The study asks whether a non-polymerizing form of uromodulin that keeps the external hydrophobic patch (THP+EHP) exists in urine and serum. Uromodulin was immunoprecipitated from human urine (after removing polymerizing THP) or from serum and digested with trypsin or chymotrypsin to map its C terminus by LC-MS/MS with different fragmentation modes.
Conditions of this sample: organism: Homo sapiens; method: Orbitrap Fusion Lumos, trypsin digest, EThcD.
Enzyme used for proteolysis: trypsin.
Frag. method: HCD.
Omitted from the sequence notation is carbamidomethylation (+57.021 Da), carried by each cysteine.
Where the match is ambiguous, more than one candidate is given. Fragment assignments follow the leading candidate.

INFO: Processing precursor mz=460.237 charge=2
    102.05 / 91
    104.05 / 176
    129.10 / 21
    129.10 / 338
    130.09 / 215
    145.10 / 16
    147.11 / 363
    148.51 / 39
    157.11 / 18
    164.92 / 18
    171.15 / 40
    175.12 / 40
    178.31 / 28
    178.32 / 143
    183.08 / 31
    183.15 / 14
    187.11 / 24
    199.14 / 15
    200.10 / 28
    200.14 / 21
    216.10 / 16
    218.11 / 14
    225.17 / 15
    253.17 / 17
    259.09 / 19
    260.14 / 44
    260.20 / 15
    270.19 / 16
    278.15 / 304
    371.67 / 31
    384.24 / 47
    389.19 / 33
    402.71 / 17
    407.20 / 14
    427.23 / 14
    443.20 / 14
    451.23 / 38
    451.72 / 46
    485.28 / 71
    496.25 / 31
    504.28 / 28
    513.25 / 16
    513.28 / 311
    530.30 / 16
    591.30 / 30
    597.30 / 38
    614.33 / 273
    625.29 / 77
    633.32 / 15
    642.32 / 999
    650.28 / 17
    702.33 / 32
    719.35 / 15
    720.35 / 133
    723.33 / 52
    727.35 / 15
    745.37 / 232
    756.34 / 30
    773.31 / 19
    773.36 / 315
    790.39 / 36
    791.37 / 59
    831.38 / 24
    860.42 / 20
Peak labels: y1 +K (147.11) | y2 +M (278.15) | y3 +E (407.20) | y5 +NE (650.28) | b2 +RI (270.19) | b3 +N (384.24) | b4 +E (513.28) | b5 +E (642.32) | b6 +M (773.36) | y1-H2O (129.10) | y1-NH3 (130.09) | y2-H2O (260.14) | y3-H2O (389.19) | b2-NH3 (253.17) | b4-NH3 (496.25) | b5-NH3 (625.29) | b6-NH3 (756.34) | a4 (485.28) | a5 (614.33) | a6 (745.37) | p-H2O++ (451.23) | p-NH3++ (451.72) | EE internal (259.09) | immonium E (102.05) | immonium M (104.05)
Peptide: RINEEMK
Match probability: 0.99
PTMs: none
Molecular formula: C37H66N12O13S
Share of listed intensity explained: 78%
Bonds covered: 5 of 6
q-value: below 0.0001
Precursor neutral mass: 918.459 Da